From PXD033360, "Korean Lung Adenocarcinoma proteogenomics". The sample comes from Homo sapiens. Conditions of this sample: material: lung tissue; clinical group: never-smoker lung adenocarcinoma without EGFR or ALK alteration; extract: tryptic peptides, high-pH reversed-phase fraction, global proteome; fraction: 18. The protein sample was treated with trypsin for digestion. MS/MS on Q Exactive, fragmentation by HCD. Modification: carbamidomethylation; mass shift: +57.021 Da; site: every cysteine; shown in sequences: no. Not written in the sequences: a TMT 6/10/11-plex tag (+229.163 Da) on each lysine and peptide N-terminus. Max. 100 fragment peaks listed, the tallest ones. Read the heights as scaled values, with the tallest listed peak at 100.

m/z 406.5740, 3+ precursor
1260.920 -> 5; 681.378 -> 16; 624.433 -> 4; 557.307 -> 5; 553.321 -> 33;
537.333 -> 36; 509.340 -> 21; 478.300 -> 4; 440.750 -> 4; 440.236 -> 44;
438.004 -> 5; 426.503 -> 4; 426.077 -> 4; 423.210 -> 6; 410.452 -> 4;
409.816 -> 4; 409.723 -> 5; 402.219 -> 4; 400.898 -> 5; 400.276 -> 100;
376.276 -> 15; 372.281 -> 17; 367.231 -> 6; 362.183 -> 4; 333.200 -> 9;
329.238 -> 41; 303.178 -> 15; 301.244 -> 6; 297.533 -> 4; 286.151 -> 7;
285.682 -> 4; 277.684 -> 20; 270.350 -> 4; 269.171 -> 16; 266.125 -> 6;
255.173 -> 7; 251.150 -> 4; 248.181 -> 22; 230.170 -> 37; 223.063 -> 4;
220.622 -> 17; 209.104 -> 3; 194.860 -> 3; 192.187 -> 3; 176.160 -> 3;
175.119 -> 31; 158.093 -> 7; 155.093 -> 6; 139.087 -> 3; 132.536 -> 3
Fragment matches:
175.119: y1
303.178: y2
440.236: y3
220.622: y3++
553.321: y4
681.378: y5
409.723: y6++
329.238: b1
400.276: b2
537.333: b3
269.171: b3++
333.200: b4++
158.093: y1-NH3
286.151: y2-NH3
423.210: y3-NH3
301.244: a1
372.281: a2
509.340: a3
400.898: precursor-NH3+++
209.104: internal-AH
251.150: internal-LH
266.125: internal-HQ
230.170: whole tag
Match: VAHQLHQR
Match confidence: 0.99
Runners-up: none close
Modifications: only the fixed ones
Intensity explained: 75%
Cleavages seen: 7 of 7
Precursor neutral mass: 1216.700 Da